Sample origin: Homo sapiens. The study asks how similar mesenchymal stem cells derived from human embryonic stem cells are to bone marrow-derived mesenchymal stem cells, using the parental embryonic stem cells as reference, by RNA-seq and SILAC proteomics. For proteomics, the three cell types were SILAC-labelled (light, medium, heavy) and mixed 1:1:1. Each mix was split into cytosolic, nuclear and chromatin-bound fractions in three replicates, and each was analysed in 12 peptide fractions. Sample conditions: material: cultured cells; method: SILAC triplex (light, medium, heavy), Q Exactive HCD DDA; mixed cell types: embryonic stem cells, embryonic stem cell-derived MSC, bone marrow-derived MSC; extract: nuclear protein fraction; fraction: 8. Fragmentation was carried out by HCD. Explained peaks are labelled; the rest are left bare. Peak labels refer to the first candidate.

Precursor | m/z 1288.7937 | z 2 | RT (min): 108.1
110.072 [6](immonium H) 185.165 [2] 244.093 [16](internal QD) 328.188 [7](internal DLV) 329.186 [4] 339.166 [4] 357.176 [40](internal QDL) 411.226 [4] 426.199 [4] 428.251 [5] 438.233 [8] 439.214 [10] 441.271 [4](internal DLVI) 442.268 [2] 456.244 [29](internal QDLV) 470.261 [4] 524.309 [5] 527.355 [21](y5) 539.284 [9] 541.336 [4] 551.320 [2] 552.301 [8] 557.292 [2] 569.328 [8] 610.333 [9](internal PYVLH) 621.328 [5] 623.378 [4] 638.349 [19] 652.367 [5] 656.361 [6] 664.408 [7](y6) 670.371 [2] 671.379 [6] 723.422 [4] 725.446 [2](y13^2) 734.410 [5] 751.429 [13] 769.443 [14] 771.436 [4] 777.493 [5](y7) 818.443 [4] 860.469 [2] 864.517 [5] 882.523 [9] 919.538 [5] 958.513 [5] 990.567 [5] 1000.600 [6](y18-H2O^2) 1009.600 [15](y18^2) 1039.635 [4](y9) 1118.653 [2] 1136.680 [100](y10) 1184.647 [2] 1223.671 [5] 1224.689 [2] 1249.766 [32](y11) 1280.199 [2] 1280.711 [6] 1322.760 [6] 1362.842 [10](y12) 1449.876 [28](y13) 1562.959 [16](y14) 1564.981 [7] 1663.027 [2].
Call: FLVAKQDLVISLLPYVLHPLVAK [highly likely]
Modified residues: none | Monoisotopic mass: 2575.5506 Da | Precursor error: +8.6 ppm | Bonds covered: 10 of 22 | Protein: Alpha-aminoadipic semialdehyde synthase, mitochondrial (AASS, Q9UDR5) | Location: 542-564 | Species: Homo sapiens | Measured neutral mass: 2575.573 Da